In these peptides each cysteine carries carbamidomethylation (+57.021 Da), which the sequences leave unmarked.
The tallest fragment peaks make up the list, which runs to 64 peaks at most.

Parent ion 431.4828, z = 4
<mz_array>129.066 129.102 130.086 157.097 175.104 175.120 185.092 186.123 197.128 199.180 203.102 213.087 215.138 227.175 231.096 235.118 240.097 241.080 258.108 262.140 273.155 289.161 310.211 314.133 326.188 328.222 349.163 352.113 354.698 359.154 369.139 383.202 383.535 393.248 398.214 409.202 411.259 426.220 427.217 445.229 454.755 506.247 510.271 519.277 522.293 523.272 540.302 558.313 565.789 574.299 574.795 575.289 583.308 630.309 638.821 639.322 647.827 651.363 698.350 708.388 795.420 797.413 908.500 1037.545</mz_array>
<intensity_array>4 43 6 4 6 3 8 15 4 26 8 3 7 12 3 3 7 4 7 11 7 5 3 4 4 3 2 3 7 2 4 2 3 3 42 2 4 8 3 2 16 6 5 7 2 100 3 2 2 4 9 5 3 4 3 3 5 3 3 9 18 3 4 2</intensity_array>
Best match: LLTTEQEISGKPHNR
Chance of being right: 0.99
Modifications: none
Calculated monoisotopic mass: 1721.9060 Da
Error: -2.3 ppm
Share of listed intensity explained: 79%
Neutral mass: 1721.902 Da
Stretches of unproven order: none
Fragment annotation:
ion	m/z
y1 +R	175.120
y2 +N	289.161
y3 +H	426.220
y4 +P	523.272
y4 2+	262.140
y5 +K	651.363
y5 2+	326.188
y6 +G	708.388
y6 2+	354.698
y7 +S	795.420
y7 2+	398.214
y8 +I	908.500
y8 2+	454.755
y9 +E	1037.545
y9 2+	519.277
y10 2+ +Q	583.308
y11 2+ +E	647.827
y12 2+ +T	698.350
b2 +LL	227.175
b3 +T	328.222
b5 +TE	558.313
y4-NH3	506.247
y9-H2O 2+	510.271
y10-H2O 2+	574.299
y10-NH3 2+	574.795
y11-H2O 2+	638.821
b3-H2O	310.211
b4-H2O	411.259
b5-H2O	540.302
a2	199.180
int(TT-H2O)	185.092
int(GK)	186.123
int(LT-H2O)	197.128
int(TT)	203.102
int(TE-H2O)	213.087
int(LT)	215.138
int(TE)	231.096
int(PH)	235.118
int(EQ-H2O)	240.097
int(EQ)	258.108
int(SGK)	273.155
int(PHN)	349.163
int(TEQ)	359.154
int(LTTE)	445.229
y11-H2O 2+ M+1	639.322

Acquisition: Sample details: run type: standard. The technique used to fragment the peptides was HCD. Sample: chemically synthesised peptides.